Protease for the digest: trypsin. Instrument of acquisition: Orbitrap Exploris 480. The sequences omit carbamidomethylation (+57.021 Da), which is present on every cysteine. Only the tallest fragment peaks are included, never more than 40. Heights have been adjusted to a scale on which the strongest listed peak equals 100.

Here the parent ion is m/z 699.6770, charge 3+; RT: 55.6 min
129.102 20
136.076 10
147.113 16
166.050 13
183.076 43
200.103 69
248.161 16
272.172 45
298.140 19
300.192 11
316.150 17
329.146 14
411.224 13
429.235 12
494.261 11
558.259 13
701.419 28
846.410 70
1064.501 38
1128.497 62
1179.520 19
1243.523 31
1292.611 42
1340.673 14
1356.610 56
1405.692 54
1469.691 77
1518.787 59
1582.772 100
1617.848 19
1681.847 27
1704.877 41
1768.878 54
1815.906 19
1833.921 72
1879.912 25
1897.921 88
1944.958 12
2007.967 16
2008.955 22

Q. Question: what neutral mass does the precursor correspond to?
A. A neutral mass of 2096.009 Da follows from (m/z − 1.00728) × 3.

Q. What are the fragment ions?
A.
  1582.772 y13
  1897.921 y16
  1469.691 y12
  1833.921 y16-CH4SO
  200.103 b2
  1128.497 y9
  1518.787 y13-CH4SO
  1356.610 y11
  1768.878 y15
  1405.692 y12-CH4SO
  183.076 b2-NH3
  1292.611 y11-CH4SO
  1704.877 y15-CH4SO
  1064.501 y9-CH4SO
  1243.523 y10
  1681.847 y14
  1879.912 y16-H2O
  2008.955 y17-NH3
  129.102 y1-H2O
  1617.848 y14-CH4SO
  298.140 internal ESV-H2O
  1179.520 y10-CH4SO
  316.150 internal ESV
  248.161 y2
  147.113 y1
  2007.967 y17-H2O
  329.146 b3
  558.259 y4
  411.224 y3
  429.235 internal ESVI
  300.192 internal SVI
  494.261 y4-CH4SO
  136.076 Y immonium

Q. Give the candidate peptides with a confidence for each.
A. AQESVIILDSRPDDM[Oxidation]YTK
How sure: firm

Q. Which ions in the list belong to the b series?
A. b2 and b3.